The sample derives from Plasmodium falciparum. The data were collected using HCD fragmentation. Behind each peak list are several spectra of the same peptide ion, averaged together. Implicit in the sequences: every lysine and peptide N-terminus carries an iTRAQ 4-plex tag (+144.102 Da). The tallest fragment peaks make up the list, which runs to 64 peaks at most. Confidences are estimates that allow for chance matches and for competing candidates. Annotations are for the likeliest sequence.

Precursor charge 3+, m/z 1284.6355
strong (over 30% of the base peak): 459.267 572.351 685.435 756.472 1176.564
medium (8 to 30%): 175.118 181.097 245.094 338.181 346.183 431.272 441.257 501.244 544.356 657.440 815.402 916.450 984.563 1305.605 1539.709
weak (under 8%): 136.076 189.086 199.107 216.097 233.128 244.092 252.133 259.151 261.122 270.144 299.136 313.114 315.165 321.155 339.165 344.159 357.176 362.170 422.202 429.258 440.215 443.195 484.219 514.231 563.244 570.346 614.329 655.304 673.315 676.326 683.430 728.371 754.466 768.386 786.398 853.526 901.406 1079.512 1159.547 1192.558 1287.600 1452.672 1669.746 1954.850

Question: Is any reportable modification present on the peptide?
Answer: Yes. What should be reported: oxidation on M8.

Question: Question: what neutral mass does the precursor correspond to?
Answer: In daltons, 3850.885, from (m/z − 1.00728) × 3.

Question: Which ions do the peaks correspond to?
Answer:
175.118	y1
338.181	y2
501.244	y3
614.329	y4
728.371	y5
815.402	y6
916.450	y7
1079.512	y8
1176.564	y9
1305.605	y10
1452.672	y11
1539.709	y12
259.151	b1
346.183	b2
459.267	b3
572.351	b4
685.435	b5
756.472	b6
853.526	b7
321.155	y2-NH3
484.219	y3-NH3
1159.547	y9-NH3
1287.600	y10-H2O
441.257	b3-H2O
431.272	a3
544.356	a4
657.440	a5
181.097	internal-PT-H2O
189.086	internal-ST
199.107	internal-PT
216.097	internal-SQ
233.128	internal-PY-CO
244.092	internal-NE
245.094	internal-PM[Oxidation]
252.133	internal-PTA-H2O
261.122	internal-PY
270.144	internal-PTA
315.165	internal-SNI
344.159	internal-PYT-H2O
357.176	internal-PTAS
362.170	internal-PYT
440.215	internal-IYY
443.195	internal-PM[Oxidation]PT
514.231	internal-PM[Oxidation]PTA
563.244	internal-PYTSN
676.326	internal-PYTSNI
136.076	imm Y

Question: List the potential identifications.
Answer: NSLLLAPM[Oxidation]PTASTSQILGNNESFEPYTSNIYYR [98%]